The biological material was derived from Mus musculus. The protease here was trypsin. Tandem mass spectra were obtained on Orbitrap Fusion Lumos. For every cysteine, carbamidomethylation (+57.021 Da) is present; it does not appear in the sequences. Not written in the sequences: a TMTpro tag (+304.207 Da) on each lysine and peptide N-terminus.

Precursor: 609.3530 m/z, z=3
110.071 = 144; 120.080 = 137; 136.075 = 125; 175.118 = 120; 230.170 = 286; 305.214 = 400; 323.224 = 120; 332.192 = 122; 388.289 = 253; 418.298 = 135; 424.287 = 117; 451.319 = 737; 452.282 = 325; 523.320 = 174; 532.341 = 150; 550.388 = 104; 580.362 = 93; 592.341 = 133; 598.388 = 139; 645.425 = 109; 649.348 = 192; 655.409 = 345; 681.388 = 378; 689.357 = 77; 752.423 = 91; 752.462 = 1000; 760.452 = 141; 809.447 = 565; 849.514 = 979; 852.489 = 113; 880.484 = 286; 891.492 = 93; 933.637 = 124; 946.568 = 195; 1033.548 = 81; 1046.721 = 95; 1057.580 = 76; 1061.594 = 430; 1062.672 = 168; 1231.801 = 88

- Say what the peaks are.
  y1 (451.319), y2 (598.388), y3 (655.409), y4 (752.462), y5 (849.514), y6 (946.568), b1 (452.282), b2 (523.320), b4 (681.388), b5 (752.423), b6 (809.447), b7 (880.484), b3-H2O (592.341), a1 (424.287), a7 (852.489), F immonium (120.080), cleaved tag (305.214)

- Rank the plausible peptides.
  FASAAGAPPPGFK (very strong, 99%)

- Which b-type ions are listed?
  b1, b2, b4, b5, b6 and b7.

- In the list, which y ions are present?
  y1, y2, y3, y4, y5 and y6.

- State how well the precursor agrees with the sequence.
  The computed m/z is 609.3534; the error is therefore -0.6 ppm.

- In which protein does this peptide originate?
  Store-operated calcium entry-associated regulatory factor (Saraf, Q8R3Q0), residues 212 to 224.